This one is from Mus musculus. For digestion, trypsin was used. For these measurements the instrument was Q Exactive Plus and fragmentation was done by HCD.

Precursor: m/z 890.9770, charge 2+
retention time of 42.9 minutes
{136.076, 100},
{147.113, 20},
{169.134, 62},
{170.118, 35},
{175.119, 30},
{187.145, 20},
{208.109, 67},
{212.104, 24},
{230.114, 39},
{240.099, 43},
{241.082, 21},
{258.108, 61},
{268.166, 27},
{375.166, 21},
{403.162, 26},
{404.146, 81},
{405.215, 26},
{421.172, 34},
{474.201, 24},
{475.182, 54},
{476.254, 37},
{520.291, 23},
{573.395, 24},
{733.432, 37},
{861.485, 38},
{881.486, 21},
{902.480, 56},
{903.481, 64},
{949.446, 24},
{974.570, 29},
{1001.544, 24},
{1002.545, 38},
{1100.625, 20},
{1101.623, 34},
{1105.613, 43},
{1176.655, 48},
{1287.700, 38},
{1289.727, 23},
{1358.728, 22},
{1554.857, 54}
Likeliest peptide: QEYALAMIQC(+57.02)K(+86.04)VLK [80%]; alternatively QEYALAMIQC(+57.02)KVLK(+86.04) [10%]
Measured neutral mass: 1779.939 Da
Identified fragments for the leading candidate:
{136.076, 100} immonium Y,
{147.113, 20} y1,
{169.134, 62} unassigned,
{170.118, 35} unassigned,
{175.119, 30} unassigned,
{187.145, 20} unassigned,
{208.109, 67} unassigned,
{212.104, 24} unassigned,
{230.114, 39} a2,
{240.099, 43} b2-H2O,
{241.082, 21} b2-NH3,
{258.108, 61} b2,
{268.166, 27} unassigned,
{375.166, 21} unassigned,
{403.162, 26} b3-H2O,
{404.146, 81} b3-NH3,
{405.215, 26} unassigned,
{421.172, 34} b3,
{474.201, 24} b4-H2O,
{475.182, 54} b4-NH3,
{476.254, 37} unassigned,
{520.291, 23} unassigned,
{573.395, 24} y4,
{733.432, 37} y5,
{861.485, 38} y6,
{881.486, 21} unassigned,
{902.480, 56} unassigned,
{903.481, 64} unassigned,
{949.446, 24} unassigned,
{974.570, 29} y7,
{1001.544, 24} unassigned,
{1002.545, 38} unassigned,
{1100.625, 20} unassigned,
{1101.623, 34} unassigned,
{1105.613, 43} y8,
{1176.655, 48} y9,
{1287.700, 38} unassigned,
{1289.727, 23} y10,
{1358.728, 22} unassigned,
{1554.857, 54} unassigned